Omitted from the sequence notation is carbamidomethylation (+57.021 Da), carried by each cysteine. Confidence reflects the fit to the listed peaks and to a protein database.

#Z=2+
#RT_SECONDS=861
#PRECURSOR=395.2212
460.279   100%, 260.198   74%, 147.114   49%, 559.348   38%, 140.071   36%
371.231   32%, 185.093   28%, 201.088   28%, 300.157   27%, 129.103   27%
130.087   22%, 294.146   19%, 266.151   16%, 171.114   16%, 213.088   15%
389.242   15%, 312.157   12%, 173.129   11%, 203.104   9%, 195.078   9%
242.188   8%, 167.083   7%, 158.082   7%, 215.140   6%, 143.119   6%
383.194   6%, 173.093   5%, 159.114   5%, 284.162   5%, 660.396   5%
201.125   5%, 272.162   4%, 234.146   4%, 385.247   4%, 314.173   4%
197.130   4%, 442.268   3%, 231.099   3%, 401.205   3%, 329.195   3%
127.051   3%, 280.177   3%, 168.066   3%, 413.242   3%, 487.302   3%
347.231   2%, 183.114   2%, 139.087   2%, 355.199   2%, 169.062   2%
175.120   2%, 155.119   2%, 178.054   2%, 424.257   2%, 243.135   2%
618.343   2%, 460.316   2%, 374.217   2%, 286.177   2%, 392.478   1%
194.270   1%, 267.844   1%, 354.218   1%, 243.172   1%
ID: ETVAEIK (99%)
Molecular formula: C34H60N8O13
Calculated monoisotopic mass: 788.4280 Da
Error: -0.2 ppm
Share of listed intensity explained: 75%
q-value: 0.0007
Source protein: RNA polymerase alpha subunit C-terminal domain-containing protein (KsCSTR_05280, Q1Q053)
Identified fragments:
129.103 → y1-18
130.087 → y1-17
143.119 → internal-VA-28
147.114 → y1
171.114 → internal-VA
173.093 → internal-AE-28
173.129 → internal-TV-28
183.114 → internal-TV-18
201.088 → internal-AE
201.125 → internal-TV
203.104 → a2
213.088 → b2-18
215.140 → internal-EI-28
231.099 → b2
242.188 → y2-18
243.135 → internal-EI
243.172 → y2-17
260.198 → y2
272.162 → internal-TVA
280.177 → y5^2
300.157 → internal-VAE
312.157 → b3-18
314.173 → internal-AEI
371.231 → y3-18
383.194 → b4-18
389.242 → y3
401.205 → b4
413.242 → internal-VAEI
442.268 → y4-18
460.279 → y4
559.348 → y5
660.396 → y6

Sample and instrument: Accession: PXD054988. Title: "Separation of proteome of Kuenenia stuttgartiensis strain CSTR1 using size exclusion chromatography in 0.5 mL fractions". The sample was prepared from Candidatus Kuenenia stuttgartensis. French press lysis, SEC (Superdex 200, 100 mM ammonium bicarbonate), GAPDH internal standard, DTT/IAA, trypsin digestion, C18 desalting, nano-LC-MS/MS on Orbitrap Fusion, 60 min gradient. Recorded for this sample: run type: fraction series; strain: CSTR1; material: cell extract; extract: size exclusion fraction F4 (0.5 mL); fraction: F4. The protease here was trypsin. These are HCD spectra acquired on Orbitrap Fusion.